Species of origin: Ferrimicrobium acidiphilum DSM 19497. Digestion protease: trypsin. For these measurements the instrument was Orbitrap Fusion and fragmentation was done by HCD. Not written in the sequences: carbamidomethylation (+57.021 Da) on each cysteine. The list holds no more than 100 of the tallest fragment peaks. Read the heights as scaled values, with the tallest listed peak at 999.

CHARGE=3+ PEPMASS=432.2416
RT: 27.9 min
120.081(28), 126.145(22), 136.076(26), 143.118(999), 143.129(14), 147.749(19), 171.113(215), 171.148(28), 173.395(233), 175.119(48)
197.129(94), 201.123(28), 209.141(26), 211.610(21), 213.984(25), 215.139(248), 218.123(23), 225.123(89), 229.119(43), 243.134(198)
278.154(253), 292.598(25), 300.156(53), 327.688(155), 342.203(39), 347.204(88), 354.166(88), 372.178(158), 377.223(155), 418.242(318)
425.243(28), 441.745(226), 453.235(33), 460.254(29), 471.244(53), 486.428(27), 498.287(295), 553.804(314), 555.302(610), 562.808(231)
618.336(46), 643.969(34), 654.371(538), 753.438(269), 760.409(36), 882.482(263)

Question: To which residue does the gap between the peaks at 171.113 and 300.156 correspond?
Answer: The gap comes to 129.043. The residue that fits is glutamate (E), residue mass 129.043.

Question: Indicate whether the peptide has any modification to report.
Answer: No, none to report.

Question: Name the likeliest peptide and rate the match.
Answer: GIELEVVHAATR (0.99)

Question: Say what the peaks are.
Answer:
| m/z | ion |
|---|---|
| 143.12 | a2+ |
| 171.11 | b2+ |
| 175.12 | y1+ |
| 201.12 | internal EV-CO |
| 215.14 | internal IE-CO |
| 225.12 | internal IE-H2O |
| 229.12 | internal EV |
| 243.13 | internal IE |
| 278.15 | y5++ |
| 300.16 | b3+ |
| 327.69 | y6++ |
| 342.20 | internal LEV |
| 347.20 | y3+ |
| 354.17 | internal ELE-H2O |
| 372.18 | internal ELE |
| 377.22 | y7++ |
| 418.24 | y4+ |
| 441.75 | y8++ |
| 471.24 | internal ELEV |
| 498.29 | y9++ |
| 553.80 | y10-H2O++ |
| 555.30 | y5+ |
| 562.81 | y10++ |
| 654.37 | y6+ |
| 753.44 | y7+ |
| 882.48 | y8+ |

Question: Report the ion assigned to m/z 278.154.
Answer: That's y5++ at m/z 278.154, in other words the last 5 residues (HAATR), charge 2+.

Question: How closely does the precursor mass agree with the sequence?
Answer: Taking 432.2420 as the calculated m/z, the error equals -0.9 ppm.

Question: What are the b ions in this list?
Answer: b2 and b3.